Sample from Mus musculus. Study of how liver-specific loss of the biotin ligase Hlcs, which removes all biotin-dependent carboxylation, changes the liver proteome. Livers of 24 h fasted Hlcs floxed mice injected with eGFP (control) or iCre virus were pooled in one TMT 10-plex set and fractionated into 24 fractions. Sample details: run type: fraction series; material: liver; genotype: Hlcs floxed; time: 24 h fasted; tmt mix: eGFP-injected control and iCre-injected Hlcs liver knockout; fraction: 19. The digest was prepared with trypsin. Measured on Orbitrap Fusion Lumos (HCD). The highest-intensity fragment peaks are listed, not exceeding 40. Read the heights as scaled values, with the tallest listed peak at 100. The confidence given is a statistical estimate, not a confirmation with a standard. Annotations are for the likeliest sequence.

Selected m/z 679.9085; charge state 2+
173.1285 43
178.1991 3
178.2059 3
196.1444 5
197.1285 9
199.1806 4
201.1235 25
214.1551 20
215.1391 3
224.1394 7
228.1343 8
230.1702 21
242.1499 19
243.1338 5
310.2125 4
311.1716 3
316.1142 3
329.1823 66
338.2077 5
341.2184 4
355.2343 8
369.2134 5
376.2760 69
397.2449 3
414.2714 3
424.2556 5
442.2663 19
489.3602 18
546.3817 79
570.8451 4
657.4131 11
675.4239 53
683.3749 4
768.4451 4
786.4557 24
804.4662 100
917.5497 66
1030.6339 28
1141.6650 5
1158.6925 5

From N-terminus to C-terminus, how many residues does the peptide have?
A total of 10 residues.

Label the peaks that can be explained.
376.2760,y1
489.3602,y2
546.3817,y3
675.4239,y4
804.4662,y5
917.5497,y6
1030.6339,y7
1158.6925,y8
201.1235,b2
329.1823,b3
442.2663,b4
657.4131,y4-H2O
786.4557,y5-H2O
1141.6650,y8-NH3
570.8451,y8-H2O^2+
311.1716,b3-H2O
424.2556,b4-H2O
173.1285,a2
414.2714,a4
214.1551,internal-QL-CO
215.1391,internal-IE-CO
228.1343,internal-VQ
242.1499,internal-QL
243.1338,internal-IE
316.1142,internal-EEG
341.2184,internal-VQL
355.2343,internal-QLI
230.1702,whole tag

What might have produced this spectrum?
{"TVQLIEEGIK[+229.1629]": 0.99}

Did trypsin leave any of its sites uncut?
No.

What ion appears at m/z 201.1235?
The m/z 201.1235 peak is b2, meaning the first 2 residues (TV), charge 1+.

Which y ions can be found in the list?
y1, y2, y3, y4, y5, y6, y7 and y8.